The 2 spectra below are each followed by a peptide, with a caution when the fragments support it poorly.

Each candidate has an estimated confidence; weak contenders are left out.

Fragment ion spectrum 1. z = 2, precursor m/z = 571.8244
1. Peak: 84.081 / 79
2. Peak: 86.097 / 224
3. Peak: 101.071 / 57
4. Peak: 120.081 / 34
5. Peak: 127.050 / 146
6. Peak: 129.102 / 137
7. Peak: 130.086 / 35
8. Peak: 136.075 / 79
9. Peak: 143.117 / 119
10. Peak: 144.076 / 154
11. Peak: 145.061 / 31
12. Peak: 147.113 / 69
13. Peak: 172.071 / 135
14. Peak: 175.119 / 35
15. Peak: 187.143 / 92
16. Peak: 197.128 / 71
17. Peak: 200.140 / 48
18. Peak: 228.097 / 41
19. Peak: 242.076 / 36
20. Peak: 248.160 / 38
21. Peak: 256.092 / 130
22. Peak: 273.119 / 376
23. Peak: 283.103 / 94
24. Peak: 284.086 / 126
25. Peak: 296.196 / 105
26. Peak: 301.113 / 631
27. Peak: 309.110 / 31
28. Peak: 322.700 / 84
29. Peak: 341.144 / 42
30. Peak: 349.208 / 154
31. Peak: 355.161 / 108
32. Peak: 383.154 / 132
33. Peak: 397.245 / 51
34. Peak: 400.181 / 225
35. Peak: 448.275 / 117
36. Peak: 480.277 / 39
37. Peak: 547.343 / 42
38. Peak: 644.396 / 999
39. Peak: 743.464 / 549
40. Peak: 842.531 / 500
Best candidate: NE(cam)VVPVVTTK
Conf.: 60%
Runners-up: (cam)-NEVVPVVTTK (25%); none of these (15%)
Same sequence; the site is what is uncertain.
Protein match: Hypothetical lipoprotein (Fjoh_0248, A5FND4) | Position in protein: 27-36 | Organism: Flavobacterium johnsoniae | Measured neutral mass: 1141.634 Da
Peaks accounted for for the leading candidate: immonium K-17 = 84.081, y1-18 = 129.102, y1-17 = 130.086, y1 = 147.113, internal VP = 197.128, y2 = 248.160, a2 = 273.119, b2-18 = 283.103, b2-17 = 284.086, internal VVP = 296.196, b2 = 301.113, y6^2 = 322.700, y3 = 349.208, b3-17 = 383.154, internal PVVT = 397.245, b3 = 400.181, y4 = 448.275, y5 = 547.343, y6 = 644.396, y7 = 743.464, y8 = 842.531

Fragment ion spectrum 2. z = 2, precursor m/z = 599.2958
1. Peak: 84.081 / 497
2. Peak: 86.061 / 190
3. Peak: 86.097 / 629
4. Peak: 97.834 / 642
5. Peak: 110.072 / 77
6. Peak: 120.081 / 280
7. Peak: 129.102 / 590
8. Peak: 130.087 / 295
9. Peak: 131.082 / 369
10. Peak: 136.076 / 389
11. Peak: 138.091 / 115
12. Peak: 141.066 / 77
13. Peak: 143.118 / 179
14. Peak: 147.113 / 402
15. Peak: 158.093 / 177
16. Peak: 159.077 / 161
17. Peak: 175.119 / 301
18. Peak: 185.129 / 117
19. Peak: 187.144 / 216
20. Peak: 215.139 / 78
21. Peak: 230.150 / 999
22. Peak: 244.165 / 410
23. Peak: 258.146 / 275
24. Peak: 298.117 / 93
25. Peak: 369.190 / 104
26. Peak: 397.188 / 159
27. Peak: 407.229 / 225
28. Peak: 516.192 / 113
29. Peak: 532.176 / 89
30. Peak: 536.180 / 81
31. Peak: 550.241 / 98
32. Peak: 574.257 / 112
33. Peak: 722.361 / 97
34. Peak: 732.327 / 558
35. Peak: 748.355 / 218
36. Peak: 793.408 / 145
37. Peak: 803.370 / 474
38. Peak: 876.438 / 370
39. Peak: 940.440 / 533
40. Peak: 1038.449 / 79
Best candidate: (cam)-TVM(ox)AESVYPK
Conf.: 80%
Runners-up: none of these (20%)
Measured neutral mass: 1196.577 Da
Peaks accounted for: immonium K-17 = 84.081, y1-18 = 129.102, y1-17 = 130.087, a1 = 131.082, immonium Y = 136.076, y1 = 147.113, b1 = 159.077, a2 = 230.150, y2 = 244.165, b2 = 258.146, y3 = 407.229, y6 = 722.361, y7 = 793.408, y8 = 940.440

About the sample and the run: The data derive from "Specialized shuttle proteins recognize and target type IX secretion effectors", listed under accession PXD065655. The sample material stems from Flavobacterium johnsoniae. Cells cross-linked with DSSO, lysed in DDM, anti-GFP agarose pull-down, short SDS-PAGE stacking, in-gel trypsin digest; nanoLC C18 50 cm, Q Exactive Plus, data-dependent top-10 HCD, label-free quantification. Proteolysis was carried out with trypsin. Instrument | Q Exactive Plus. Processing: isotope clusters collapsed and converted to charge 1; other peaks left as measured.